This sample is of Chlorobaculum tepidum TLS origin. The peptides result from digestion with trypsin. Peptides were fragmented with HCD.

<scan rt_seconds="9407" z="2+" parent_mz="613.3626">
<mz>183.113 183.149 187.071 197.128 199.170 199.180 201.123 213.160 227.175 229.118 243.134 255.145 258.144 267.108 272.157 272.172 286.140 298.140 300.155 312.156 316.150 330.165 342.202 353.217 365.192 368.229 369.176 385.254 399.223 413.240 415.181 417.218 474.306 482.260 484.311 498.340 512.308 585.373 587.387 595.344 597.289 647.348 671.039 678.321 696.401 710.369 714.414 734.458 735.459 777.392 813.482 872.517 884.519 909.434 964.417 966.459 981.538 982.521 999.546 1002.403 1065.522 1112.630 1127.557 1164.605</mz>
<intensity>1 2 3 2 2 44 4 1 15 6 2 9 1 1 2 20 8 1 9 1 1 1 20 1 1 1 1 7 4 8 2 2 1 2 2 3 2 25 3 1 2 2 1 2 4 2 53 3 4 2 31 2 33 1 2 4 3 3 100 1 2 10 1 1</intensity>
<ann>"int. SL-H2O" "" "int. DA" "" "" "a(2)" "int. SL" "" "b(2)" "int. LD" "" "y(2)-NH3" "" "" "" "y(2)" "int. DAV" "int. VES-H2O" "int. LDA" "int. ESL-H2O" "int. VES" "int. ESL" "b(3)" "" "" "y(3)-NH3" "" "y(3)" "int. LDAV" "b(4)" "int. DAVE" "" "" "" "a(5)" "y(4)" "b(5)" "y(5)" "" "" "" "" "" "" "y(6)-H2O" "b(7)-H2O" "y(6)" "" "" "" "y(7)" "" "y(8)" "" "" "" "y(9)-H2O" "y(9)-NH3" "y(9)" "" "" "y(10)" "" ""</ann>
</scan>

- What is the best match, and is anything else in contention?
  LLDAVESLLPR [confident]

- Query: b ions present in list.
  b2, b3, b4 and b5.

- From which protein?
  Coenzyme A biosynthesis bifunctional protein CoaBC (dfp, Q8KFW3), residues 396 to 406.

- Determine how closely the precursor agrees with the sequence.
  Theoretical m/z = 613.3612, thus error = +2.3 ppm.

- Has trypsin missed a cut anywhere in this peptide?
  No, none.